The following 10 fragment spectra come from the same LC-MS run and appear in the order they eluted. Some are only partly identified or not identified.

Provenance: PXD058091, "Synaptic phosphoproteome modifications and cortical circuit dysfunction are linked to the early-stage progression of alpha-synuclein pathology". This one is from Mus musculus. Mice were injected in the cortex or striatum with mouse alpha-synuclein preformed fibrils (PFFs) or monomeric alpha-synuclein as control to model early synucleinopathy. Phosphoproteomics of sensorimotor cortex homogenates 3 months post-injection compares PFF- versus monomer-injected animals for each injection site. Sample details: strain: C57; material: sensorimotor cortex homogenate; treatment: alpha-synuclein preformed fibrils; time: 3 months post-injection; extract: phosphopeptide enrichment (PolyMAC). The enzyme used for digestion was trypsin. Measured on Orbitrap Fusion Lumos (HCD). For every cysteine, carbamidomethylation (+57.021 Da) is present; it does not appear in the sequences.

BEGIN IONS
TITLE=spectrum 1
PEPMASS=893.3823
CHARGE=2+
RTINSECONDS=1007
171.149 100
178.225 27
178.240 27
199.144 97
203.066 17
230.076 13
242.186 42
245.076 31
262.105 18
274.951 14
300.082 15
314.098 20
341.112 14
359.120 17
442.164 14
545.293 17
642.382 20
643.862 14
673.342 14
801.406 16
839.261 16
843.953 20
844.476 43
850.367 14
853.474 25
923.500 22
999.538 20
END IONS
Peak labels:
  171.15 a2
  199.14 b2
  203.07 int SD
  230.08 int DN
  242.19 int LK
  245.08 y2-NH3
  262.11 y2
  359.12 y3-NH3
  642.38 b6
  853.47 b8-H2O
  999.54 b9
Peptide: VVLKSDTQQS(+79.97)EDNNE
Confidence: toss-up, 60%
Also possible: VVLKSDT(+79.97)QQSEDNNE - long shot, 25%

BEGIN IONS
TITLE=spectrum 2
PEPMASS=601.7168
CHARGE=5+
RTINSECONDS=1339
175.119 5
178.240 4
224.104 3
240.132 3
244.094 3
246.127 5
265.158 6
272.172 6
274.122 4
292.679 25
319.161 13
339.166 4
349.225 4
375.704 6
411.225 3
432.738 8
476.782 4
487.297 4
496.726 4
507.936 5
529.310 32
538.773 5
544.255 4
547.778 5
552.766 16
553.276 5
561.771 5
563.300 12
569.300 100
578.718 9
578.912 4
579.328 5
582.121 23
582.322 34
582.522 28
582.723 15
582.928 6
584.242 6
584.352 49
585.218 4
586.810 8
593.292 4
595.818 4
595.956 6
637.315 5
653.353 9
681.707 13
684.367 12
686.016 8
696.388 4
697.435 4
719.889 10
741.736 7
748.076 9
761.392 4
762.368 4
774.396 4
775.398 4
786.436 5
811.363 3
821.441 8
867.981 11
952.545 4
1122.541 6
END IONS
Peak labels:
  175.12 y1
  240.13 int PAA
  246.13 b5-H2O^2
  265.16 y5^2
  319.16 b6^2
  375.70 b7^2
  411.23 b8^2
  432.74 y8^2
  529.31 y5
  582.12 parent-H3PO4^5
  582.32 parent-H3PO4^5 13C
  582.52 parent-H3PO4^5 13C2
  582.72 parent-H3PO4^5 13C3
  586.81 y12-H3PO4^2
  637.32 b6
  686.02 y19^3
  821.44 b8
  867.98 b16^2
Peptide: RGHSAQIAKPIRPGQHPAAS(+79.97)PTHPGTVR
Confidence: very likely, 90%
Order not fixed by the main ion series: R1-Q6, P10-H16, P17-S20, P21-H23, P24-V27

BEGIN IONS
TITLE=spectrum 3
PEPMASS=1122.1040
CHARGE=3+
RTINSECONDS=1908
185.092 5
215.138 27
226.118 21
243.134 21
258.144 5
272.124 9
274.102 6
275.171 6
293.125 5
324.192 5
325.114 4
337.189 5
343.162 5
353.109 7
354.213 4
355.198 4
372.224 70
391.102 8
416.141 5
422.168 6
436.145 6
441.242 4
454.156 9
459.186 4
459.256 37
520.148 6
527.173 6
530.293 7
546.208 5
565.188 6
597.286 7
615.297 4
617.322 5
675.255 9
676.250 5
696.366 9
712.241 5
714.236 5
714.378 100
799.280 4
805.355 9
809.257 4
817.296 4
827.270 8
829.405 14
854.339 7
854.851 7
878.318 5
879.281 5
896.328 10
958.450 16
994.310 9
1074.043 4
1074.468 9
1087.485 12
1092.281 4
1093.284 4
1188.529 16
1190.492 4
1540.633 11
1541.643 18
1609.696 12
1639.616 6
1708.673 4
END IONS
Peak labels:
  185.09 int PS
  215.14 a2
  226.12 int QP
  243.13 b2
  258.14 y2-NH3
  272.12 int VGD
  274.10 int GDT
  275.17 y2
  324.19 b3-H2O
  343.16 int PSAS
  354.21 y3-H2O
  355.20 y3-NH3
  372.22 y3
  416.14 int EGDN
  441.24 y4-H2O
  459.26 y4
  530.29 y5
  597.29 b6-H2O
  615.30 b6
  617.32 y6
  696.37 y7-H2O
  714.38 y7
  829.41 y8
  854.34 y16-H3PO4^2
  958.45 y9
  1087.49 y10
  1188.53 y11
  1541.64 b15-H2O
Peptide: ELVGDTGSQEGDNEQPS(+79.97)GS(+79.97)ETEEDPSASPQK
Confidence: toss-up, 45%
Also possible: ELVGDTGS(+79.97)QEGDNEQPS(+79.97)GSETEEDPSASPQK - long shot, 20%; ELVGDTGS(+79.97)QEGDNEQPSGS(+79.97)ETEEDPSASPQK - long shot, 20%

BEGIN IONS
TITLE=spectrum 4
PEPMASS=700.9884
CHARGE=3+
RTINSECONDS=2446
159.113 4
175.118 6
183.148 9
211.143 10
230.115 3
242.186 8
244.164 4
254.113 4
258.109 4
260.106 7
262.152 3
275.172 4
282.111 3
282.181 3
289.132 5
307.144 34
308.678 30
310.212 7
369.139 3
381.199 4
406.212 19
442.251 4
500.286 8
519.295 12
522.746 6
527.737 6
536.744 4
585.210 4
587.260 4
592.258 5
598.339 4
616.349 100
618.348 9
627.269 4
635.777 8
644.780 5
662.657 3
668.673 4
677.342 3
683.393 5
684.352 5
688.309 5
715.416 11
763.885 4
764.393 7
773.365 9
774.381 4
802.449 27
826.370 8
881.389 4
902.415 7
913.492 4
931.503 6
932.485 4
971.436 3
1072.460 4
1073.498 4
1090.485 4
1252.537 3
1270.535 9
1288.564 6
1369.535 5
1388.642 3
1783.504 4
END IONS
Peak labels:
  183.15 int PL-CO
  211.14 int PL
  242.19 b2
  260.11 int VC
  289.13 y2-H2O
  307.14 y2
  308.68 y5^2
  310.21 int VPL
  406.21 y3
  519.30 y4
  536.74 b10-H3PO4^2
  616.35 y5
  644.78 b12-H3PO4^2
  715.42 y6
  773.37 b7
  802.45 y7
  881.39 y16-H3PO4^2
  902.42 b8
  971.44 b9-H3PO4
  1288.56 b12-H3PO4
Peptide: LKEDSEAES(+79.97)TESVPLVCK
Confidence: very likely, 85%
Also possible: LKEDSEAEST(+79.97)ESVPLVCK - long shot, 15%
Order not fixed by the main ion series: L1-K2, E3-A7, S9-E11, C17-K18

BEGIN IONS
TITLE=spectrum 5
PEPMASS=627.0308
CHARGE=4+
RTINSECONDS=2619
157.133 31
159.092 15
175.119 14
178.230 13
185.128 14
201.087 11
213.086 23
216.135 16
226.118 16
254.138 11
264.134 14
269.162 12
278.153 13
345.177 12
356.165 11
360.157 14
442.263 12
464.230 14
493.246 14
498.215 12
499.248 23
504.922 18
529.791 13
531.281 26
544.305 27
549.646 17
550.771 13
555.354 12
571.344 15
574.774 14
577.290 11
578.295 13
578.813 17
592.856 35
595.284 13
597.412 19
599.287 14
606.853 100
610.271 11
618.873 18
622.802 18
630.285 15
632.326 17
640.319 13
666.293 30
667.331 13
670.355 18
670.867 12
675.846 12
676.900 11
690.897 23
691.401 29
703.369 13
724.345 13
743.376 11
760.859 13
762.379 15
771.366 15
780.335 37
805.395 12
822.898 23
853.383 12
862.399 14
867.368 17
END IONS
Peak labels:
  159.09 imm. W
  278.15 y2
  442.26 b4
  464.23 y3
  555.35 b5
  666.29 y5
  780.34 y6
  867.37 y7
Peptide: KIAELEEERSQGS(+79.97)TSNSDWMK
Confidence: toss-up, 40%
Also possible: KIAELEEERS(+79.97)QGSTSNSDWMK - toss-up, 40%; KIAELEEERSQGST(+79.97)SNSDWMK - long shot, 5%

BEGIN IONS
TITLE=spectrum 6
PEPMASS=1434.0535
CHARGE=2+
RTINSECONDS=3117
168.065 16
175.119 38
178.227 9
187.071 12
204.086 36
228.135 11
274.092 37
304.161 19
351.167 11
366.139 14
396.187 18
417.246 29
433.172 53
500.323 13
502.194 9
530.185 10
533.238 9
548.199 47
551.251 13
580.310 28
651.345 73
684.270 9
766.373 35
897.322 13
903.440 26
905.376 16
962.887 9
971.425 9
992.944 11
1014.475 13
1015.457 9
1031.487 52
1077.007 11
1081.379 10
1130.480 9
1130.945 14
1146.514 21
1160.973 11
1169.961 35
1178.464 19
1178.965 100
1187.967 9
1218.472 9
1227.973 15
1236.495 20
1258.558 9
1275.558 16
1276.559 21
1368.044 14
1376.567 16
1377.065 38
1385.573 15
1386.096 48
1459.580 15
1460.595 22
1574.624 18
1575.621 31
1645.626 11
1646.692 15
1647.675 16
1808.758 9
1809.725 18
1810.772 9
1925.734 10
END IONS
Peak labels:
  175.12 y1
  187.07 b2
  304.16 y2
  396.19 b4-H2O
  417.25 y3
  433.17 int PGYD
  548.20 int PGYDD
  551.25 b6-NH3
  580.31 y4
  651.35 y5
  766.37 y6
  903.44 y7
  1031.49 y8
  1146.51 y9
  1178.46 b11-NH3
  1275.56 y10
  1276.56 y10 13C
  1574.62 y13-H3PO4
  1575.62 y13-H3PO4 13C
Peptide: EGINPGYDDYADS(+79.97)DEDQHDAYLER
Confidence: near certain, 98%
Order not fixed by the main ion series: E1-G2, I3-D14

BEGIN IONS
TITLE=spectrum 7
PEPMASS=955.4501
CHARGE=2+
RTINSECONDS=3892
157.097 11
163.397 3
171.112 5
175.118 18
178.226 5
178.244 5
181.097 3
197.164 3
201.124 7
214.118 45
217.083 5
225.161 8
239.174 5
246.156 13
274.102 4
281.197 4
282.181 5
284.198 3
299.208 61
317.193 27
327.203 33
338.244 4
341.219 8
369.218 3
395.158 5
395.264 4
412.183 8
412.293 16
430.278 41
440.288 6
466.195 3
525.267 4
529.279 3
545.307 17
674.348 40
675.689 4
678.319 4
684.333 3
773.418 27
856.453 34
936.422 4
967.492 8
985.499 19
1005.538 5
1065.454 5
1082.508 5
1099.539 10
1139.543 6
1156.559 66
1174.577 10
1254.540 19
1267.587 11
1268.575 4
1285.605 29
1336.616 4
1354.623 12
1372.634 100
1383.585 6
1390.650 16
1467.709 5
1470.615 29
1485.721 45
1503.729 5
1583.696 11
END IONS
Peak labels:
  157.10 b2
  171.11 int GI
  175.12 y1
  201.12 int IS
  214.12 b3
  217.08 int SE
  246.16 y2
  274.10 int SEG
  284.20 int GII
  299.21 a4
  317.19 y3
  327.20 b4
  412.29 a5
  430.28 y4
  440.29 b5
  545.31 y5
  674.35 y6
  773.42 y7
  856.45 y8-H3PO4
  936.42 y8-H2O
  985.50 y9-H3PO4
  1065.45 y9-H2O
  1099.54 y10-H3PO4
  1156.56 y11-H3PO4
  1254.54 y11
  1285.61 y12-H3PO4
  1372.63 y13-H3PO4
  1383.59 y12
  1470.62 y13
  1485.72 y14-H3PO4
  1583.70 y14
Peptide: GVGIISEGNET(+79.97)VEDIAAR
Confidence: near certain, 99%
Order not fixed by the main ion series: G1-V2, G8-T11

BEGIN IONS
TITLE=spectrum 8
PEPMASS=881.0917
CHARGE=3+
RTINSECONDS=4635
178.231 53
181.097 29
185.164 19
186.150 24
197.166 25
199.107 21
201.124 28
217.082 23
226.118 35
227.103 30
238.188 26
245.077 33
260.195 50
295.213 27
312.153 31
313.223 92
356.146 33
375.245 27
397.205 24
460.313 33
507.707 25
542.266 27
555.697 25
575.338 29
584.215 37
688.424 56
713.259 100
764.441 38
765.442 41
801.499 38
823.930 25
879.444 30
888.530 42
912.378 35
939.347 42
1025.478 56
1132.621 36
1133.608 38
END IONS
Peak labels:
  260.20 y2
  295.21 b3-H2O
  313.22 b3
  356.15 int EPE
  460.31 y4
  575.34 y5
  584.22 int PPGCGD
  688.42 y6
  801.50 y7
  888.53 y8
  912.38 b17-NH3^2
  1025.48 b10
  1132.62 y10
Peptide: KAIPPGCGDEPEEEDESILDTVIK
Confidence: very likely, 90%
Order not fixed by the main ion series: K1-I3, P4-E10, P11-E14, D15-E16, T21-V22, I23-K24

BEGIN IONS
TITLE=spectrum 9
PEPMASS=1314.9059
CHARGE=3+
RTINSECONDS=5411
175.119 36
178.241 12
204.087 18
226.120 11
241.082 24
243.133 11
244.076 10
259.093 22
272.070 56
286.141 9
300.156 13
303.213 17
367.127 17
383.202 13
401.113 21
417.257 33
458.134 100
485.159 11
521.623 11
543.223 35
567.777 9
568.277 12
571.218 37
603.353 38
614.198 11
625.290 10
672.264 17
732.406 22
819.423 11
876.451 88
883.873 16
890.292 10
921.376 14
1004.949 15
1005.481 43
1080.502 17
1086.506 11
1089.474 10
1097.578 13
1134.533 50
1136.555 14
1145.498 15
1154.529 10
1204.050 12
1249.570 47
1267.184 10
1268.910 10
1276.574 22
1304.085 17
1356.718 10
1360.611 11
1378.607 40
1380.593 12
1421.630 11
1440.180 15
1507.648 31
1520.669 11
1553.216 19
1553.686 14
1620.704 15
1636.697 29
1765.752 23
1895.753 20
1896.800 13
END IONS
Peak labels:
  175.12 y1
  241.08 int EE-H2O
  243.13 int IE
  244.08 a2
  259.09 int EE
  272.07 b2
  286.14 int VEG
  300.16 int EGI
  303.21 y2
  401.11 b3
  417.26 y3
  458.13 b4
  543.22 a5
  567.78 y10^2
  568.28 y10^2 13C
  571.22 b5
  603.35 y5
  625.29 y11^2
  672.26 b6
  732.41 y6
  819.42 y7
  876.45 y8
  1005.48 y9
  1080.50 b20-H2O^2
  1089.47 b20^2
  1134.53 y10
  1145.50 b21-NH3^2
  1249.57 y11
  1360.61 y12-H2O
  1378.61 y12
  1507.65 y13
  1636.70 b15
  1765.75 b16
Peptide: (-17.03)-QCEGITS(+79.97)PEGSKSIVEGIIEEEEEDEEGSESVNKR
Confidence: toss-up, 60%
Also possible: (-17.03)-QCEGITSPEGS(+79.97)KSIVEGIIEEEEEDEEGSESVNKR - long shot, 20%; (-17.03)-QCEGITSPEGSKS(+79.97)IVEGIIEEEEEDEEGSESVNKR - long shot, 20%

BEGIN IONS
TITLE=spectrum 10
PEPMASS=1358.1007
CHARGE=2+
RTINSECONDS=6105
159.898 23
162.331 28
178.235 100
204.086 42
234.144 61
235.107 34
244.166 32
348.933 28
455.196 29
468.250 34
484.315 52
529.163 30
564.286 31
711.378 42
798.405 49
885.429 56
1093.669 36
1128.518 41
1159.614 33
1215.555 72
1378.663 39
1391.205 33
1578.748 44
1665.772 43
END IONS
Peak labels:
  234.14 y2
  235.11 int SF
  711.38 y7
  798.41 y8
  885.43 y9
  1128.52 y11
  1215.56 y12
  1578.75 y15
  1665.77 y16
Peptide: EDDFLNNAMSSLYSGWSSFTTGASK
Confidence: very likely, 90%
Order not fixed by the main ion series: E1-M9, S11-Y13, G15-W16, F19-A23, S24-K25